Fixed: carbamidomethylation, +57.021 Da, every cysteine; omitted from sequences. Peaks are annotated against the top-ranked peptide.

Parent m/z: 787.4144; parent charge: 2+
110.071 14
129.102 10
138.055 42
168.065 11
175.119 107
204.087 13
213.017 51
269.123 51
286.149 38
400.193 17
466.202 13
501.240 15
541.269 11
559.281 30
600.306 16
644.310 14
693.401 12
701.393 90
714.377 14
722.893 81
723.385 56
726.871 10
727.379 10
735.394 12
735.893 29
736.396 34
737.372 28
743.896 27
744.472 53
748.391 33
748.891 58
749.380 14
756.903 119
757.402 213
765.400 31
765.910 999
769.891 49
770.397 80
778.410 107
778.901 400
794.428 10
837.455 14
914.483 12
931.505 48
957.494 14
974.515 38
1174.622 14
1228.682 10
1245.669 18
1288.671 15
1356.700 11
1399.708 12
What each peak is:
- imm. H, 110.071
- y1, 175.119
- b2-NH3, 269.123
- b2, 286.149
- b3, 400.193
- b4, 501.240
- b5, 600.306
- y11-NH3²⁺, 714.377
- y11²⁺, 722.893
- y5, 736.396
- b6, 737.372
- precursor-H2O²⁺, 778.410
- precursor-NH3²⁺, 778.901
- y6, 837.455
- y7-NH3, 957.494
- y7, 974.515
- y9, 1174.622
- y10, 1288.671
- b11, 1399.708
Call: ERNTVHTYK[Carbamyl]NLR [fairly confident]
Formula: C66H108N24O21 | Calculated monoisotopic mass: 1572.8121 Da | Mass error: +1.4 ppm | Share of listed intensity explained: 32% | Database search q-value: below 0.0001 | Protein: Vitellogenin domain-containing protein (DPMN_192633, A0A9D4BFA6)

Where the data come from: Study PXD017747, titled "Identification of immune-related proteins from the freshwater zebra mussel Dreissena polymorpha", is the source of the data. Species: Dreissena polymorpha. The proteins had been digested by trypsin. Data acquired on Q Exactive HF.